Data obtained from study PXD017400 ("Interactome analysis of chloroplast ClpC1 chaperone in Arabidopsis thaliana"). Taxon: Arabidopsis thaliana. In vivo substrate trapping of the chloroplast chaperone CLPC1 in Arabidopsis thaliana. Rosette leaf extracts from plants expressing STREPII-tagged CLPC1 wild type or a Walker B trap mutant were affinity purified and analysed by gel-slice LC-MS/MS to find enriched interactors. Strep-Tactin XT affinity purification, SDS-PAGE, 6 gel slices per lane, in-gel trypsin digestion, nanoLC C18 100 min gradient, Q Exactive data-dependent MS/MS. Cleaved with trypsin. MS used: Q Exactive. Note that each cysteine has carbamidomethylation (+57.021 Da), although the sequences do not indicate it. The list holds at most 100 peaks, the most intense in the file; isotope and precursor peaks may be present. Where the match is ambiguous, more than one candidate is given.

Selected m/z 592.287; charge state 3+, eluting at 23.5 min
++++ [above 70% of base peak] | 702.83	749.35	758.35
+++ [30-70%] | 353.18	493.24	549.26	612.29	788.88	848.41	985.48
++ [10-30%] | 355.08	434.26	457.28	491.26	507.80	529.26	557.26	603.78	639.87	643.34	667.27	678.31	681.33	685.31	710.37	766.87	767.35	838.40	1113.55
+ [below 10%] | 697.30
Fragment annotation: 549.26 y5, 678.31 y6, 749.35 y7, 848.41 y8, 985.48 y9, 493.24 y9++, 1113.55 y10, 702.83 y12++, 766.87 y13++, 612.29 y11-H2O++, 758.35 y13-NH3++, 353.18 b3-H2O
Matches:
#1 ELQYQQHVAEMEAAK (0.99)
Intensity explained: 63%
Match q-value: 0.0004
Precursor neutral mass: 1773.839 Da